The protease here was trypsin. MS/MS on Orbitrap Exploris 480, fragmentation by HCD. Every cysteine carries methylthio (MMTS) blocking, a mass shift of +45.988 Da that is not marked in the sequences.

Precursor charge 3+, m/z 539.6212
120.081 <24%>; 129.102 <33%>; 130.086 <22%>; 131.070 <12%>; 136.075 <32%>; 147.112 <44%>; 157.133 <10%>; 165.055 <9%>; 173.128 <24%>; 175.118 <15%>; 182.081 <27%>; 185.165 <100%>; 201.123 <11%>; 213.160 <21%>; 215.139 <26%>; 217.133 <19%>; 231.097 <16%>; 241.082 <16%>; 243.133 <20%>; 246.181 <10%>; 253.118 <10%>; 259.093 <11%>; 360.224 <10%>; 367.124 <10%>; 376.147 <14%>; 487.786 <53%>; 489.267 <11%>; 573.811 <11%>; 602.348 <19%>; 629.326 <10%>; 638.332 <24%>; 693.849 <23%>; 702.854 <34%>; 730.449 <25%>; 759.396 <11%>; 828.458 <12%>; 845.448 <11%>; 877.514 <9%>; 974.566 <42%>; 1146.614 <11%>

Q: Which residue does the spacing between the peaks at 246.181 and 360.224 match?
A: Measured gap 114.043 versus residue mass 114.043: a match to asparagine (N).

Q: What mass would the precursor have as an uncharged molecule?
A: With 1.00728 as the proton mass, (m/z − 1.00728) × 3 = 1615.842 Da.

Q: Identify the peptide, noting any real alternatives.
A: VLEEGDPFKLENVK
Match confidence: 99%

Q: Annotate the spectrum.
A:
- imm(F), 120.081
- y1-H2O+, 129.102
- y1-NH3+, 130.086
- y1+, 147.112
- a2+, 185.165
- b2+, 213.160
- internal-LE-CO, 215.139
- internal-EE-CO, 231.097
- internal-EE-H2O, 241.082
- internal-LE, 243.133
- y2+, 246.181
- internal-EE, 259.093
- y3+, 360.224
- y8++, 487.786
- y4+, 489.267
- y10++, 573.811
- y5+, 602.348
- b11++, 629.326
- y11++, 638.332
- y12-H2O++, 693.849
- y12++, 702.854
- y6+, 730.449
- y13++, 759.396
- y7+, 877.514
- y8+, 974.566
- y10+, 1146.614

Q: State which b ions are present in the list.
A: b2 and b11.

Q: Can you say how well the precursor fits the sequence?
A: Theoretical m/z = 539.6225, thus error = -2.5 ppm.

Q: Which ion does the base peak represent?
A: Assignment for m/z 185.165: a2+, i.e. the first 2 residues (VL), charge 1+, minus CO.